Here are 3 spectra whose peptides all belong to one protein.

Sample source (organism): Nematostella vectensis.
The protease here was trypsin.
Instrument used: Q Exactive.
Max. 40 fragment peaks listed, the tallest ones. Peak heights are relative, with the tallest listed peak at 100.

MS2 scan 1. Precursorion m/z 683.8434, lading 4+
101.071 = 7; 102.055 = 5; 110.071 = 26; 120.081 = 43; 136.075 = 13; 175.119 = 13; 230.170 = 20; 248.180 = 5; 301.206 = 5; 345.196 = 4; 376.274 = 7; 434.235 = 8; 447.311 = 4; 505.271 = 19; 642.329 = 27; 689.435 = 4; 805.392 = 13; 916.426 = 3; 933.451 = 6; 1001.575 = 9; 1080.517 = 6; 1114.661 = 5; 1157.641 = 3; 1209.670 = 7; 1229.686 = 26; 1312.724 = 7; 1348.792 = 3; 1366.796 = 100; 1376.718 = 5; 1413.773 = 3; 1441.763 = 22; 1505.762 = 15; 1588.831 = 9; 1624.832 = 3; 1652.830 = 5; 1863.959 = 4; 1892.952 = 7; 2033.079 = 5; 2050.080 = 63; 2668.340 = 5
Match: [TMT6plex]-DK[TMT6plex]QGNLDM[Oxidation]EFFQYHASTAR
Reliability: almost certain
Ions assigned: y1+ +R = 175.12, y4+ +STA = 434.24, y5+ +A = 505.27, y6+ +H = 642.33, y7+ +Y = 805.39, y8+ +Q = 933.45, y9+ +F = 1080.52, b1+ +[TMT6plex]-D = 345.20, b5+ = 1001.58, b6+ +L = 1114.66, b7+ +D = 1229.69, b8+ +M[Oxidation] = 1376.72, b9+ +E = 1505.76, b10+ +F = 1652.83, y8-NH3+ = 916.43, b8-CH4SO+ = 1312.72, b9-CH4SO+ = 1441.76, b10-CH4SO+ = 1588.83, b12-CH4SO+ = 1863.96, a10+ = 1624.83, immonium Q = 101.07, immonium E = 102.06, immonium H = 110.07, immonium F = 120.08, immonium Y = 136.08, intact tag = 230.17

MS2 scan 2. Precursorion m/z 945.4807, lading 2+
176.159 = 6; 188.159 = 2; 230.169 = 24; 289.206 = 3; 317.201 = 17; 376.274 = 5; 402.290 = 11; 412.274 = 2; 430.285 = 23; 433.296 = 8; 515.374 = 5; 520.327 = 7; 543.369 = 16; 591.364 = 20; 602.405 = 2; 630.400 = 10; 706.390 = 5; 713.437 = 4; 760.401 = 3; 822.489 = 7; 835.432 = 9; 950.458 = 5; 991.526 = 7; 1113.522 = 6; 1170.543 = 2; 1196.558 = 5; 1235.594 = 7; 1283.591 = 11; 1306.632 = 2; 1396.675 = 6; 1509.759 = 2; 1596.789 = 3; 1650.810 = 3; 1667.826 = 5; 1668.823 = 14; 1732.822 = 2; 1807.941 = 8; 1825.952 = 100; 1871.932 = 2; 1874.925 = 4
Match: [TMT6plex]-SIISM[Oxidation]YDEDASGK[TMT6plex]
Reliability: almost certain
Ions assigned: y1+ +K[TMT6plex] = 376.27, y2+ +G = 433.30, y3+ +S = 520.33, y4+ +A = 591.36, y5+ +D = 706.39, y6+ +E = 835.43, y7+ +D = 950.46, y8+ +Y = 1113.52, b1+ +[TMT6plex]-S = 317.20, b2+ +I = 430.29, b3+ +I = 543.37, b4+ +S = 630.40, y9-CH4SO+ = 1196.56, y10-CH4SO+ = 1283.59, y11-CH4SO+ = 1396.68, y12-CH4SO+ = 1509.76, b2-H2O+ = 412.27, b5-CH4SO+ = 713.44, b7-CH4SO+ = 991.53, b9-CH4SO+ = 1235.59, b10-CH4SO+ = 1306.63, a1+ = 289.21, a2+ = 402.29, a3+ = 515.37, a4+ = 602.41, intact tag = 230.17

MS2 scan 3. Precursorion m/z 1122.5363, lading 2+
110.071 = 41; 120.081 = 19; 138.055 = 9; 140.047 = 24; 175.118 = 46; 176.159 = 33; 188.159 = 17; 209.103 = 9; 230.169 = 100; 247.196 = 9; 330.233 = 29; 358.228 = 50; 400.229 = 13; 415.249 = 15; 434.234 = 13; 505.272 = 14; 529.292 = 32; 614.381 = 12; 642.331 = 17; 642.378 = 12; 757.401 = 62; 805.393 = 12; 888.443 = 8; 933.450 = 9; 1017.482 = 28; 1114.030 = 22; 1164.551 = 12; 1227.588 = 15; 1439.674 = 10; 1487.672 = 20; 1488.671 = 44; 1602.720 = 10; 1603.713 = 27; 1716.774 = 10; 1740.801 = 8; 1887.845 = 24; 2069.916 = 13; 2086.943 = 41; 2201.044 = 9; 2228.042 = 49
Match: [TMT6plex]-QGNLDMEFFQYHASTAR
Reliability: almost certain
Ions assigned: y1+ +R = 175.12, y4+ +STA = 434.23, y5+ +A = 505.27, y6+ +H = 642.33, y7+ +Y = 805.39, y8+ +Q = 933.45, y10+ +FF = 1227.59, y12+ +ME = 1487.67, b1+ +[TMT6plex]-Q = 358.23, b2+ +G = 415.25, b3+ +N = 529.29, b4+ +L = 642.38, b5+ +D = 757.40, b6+ +M = 888.44, b7+ +E = 1017.48, b8+ +F = 1164.55, b10+ +FQ = 1439.67, a1+ = 330.23, a4+ = 614.38, p-NH3++ = 1114.03, internal HA = 209.10, immonium H = 110.07, immonium F = 120.08, intact tag = 230.17

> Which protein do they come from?
Uncharacterized protein (NEMVEDRAFT_v1g243450, A7S7W7).

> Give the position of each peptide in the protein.
DKQGNLDMEFFQYHASTAR (416-434), QGNLDMEFFQYHASTAR (418-434), SIISMYDEDASGK (556-568).

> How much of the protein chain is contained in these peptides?
Residue count: 32 covered of 678 total (5%).